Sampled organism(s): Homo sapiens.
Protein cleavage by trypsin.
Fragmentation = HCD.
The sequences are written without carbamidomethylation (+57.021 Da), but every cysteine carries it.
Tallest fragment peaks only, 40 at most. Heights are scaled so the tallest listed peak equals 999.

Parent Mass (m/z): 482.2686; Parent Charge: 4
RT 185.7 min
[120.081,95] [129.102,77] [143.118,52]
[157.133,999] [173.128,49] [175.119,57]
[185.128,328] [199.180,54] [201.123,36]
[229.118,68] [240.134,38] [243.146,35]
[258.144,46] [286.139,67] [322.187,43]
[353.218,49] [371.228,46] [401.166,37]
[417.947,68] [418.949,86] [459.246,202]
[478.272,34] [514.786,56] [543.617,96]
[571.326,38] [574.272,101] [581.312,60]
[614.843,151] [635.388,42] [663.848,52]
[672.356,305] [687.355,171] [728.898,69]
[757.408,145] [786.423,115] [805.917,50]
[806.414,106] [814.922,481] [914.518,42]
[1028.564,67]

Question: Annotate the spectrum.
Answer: 175.12: y1 +R; 322.19: y2 +F; 459.25: y3 +H; 574.27: y4 +D; 687.36: y5 +L; 786.42: y6 +V; 914.52: y7 +K; 1028.56: y8 +N; 514.79: y8^2; 571.33: y9^2 +I; 614.84: y10^2 +S; 672.36: y11^2 +D; 728.90: y12^2 +I; 757.41: y13^2 +G; 814.92: y14^2 +N[+0.9840]; 543.62: y14^3; 581.31: y15^3 +L; 185.13: b2 +AI; 663.85: y11-17^2; 805.92: y14-18^2; 806.41: y14-17^2; 157.13: a2; 173.13: int. SI-28; 201.12: int. SI; 229.12: int. LN[+0.9840]; 243.15: int. NK; 286.14: int. LN[+0.9840]G; 401.17: int. N[+0.9840]GID; 120.08: Imm-F

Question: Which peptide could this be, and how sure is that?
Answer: AILN[+0.9840]GIDSINKVLDHFR (99%)

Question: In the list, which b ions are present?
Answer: b2.

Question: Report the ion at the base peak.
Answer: m/z 157.133 is labelled a2, which refers to the first 2 residues (AI), charge 1+, minus CO.

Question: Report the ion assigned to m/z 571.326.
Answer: The identity of the m/z 571.326 peak is y9^2: the last 9 residues (INKVLDHFR), charge 2+.

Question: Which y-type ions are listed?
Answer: y1, y2, y3, y4, y5, y6, y7, y8, y9, y10, y11, y12, y13, y14 and y15.